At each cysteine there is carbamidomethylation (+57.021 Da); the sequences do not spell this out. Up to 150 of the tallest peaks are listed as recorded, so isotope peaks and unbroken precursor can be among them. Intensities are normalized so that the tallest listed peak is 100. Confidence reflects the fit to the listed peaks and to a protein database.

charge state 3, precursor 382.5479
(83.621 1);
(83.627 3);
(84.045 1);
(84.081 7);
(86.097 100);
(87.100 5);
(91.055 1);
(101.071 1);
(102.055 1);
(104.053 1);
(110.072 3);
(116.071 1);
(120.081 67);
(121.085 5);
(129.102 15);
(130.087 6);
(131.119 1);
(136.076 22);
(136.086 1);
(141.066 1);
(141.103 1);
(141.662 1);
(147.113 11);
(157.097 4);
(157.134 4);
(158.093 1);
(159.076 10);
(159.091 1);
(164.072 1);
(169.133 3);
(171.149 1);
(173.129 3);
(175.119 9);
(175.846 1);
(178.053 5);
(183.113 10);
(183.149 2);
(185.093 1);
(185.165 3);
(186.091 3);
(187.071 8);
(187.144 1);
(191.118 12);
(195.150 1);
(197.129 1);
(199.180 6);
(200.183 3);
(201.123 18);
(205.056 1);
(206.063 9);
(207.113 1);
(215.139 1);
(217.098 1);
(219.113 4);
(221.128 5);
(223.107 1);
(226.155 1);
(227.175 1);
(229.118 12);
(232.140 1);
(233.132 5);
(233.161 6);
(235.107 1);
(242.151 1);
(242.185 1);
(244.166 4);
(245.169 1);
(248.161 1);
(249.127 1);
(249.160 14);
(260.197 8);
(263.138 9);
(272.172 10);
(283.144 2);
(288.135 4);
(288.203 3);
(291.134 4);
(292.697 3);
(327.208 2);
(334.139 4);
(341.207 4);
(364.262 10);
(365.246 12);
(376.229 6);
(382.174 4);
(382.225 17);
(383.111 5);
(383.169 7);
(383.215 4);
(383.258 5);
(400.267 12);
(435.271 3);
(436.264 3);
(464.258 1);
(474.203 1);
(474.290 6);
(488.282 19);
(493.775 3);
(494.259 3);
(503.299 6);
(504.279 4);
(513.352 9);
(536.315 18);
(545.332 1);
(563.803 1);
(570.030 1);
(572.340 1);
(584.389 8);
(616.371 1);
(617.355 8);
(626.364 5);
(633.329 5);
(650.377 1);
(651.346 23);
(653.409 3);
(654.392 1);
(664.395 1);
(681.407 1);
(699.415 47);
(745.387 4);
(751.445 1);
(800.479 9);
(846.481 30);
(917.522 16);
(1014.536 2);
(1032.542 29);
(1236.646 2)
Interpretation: LDAFS(+27.99)AIKPR
Reliability: probable, 90%
Modifications: formylation on S5
Theoretical neutral mass: 1144.6241 Da
Mass error: -1.9 ppm
Order not shown by the fragments: none
Peaks accounted for: Imm-K-NH3 (84.081), Imm-L/I (86.097), Imm-L/I isotope (87.100), Imm-F (120.081), Imm-F isotope (121.085), y1-NH3 (158.093), int. DA-CO (159.076), y1 (175.119), int. DA (187.071), int. AF-CO (191.118), a2 (201.123), int. AF (219.113), int. KP (226.155), b2 (229.118), int. IK (242.185), y2 (272.172), y5++ (292.697), int. DAF (334.139), y6-H2O++ (341.207), y3 (400.267), y4 (513.352), y5 (584.389), y6-H2O (681.407), y6 (699.415), y7 (846.481), y8 (917.522), y9-H2O (1014.536), y9 (1032.542)

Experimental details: Species: Arabidopsis thaliana. Recorded for this sample: strain: Col-0; material: root; treatment: biotin 150 µM, 1 h; extract: streptavidin pull-down of biotinylated proteins. Peptides were generated by digestion with trypsin. MS used: Q Exactive HF. Processing: isotope clusters collapsed and converted to charge 1; other peaks left as measured.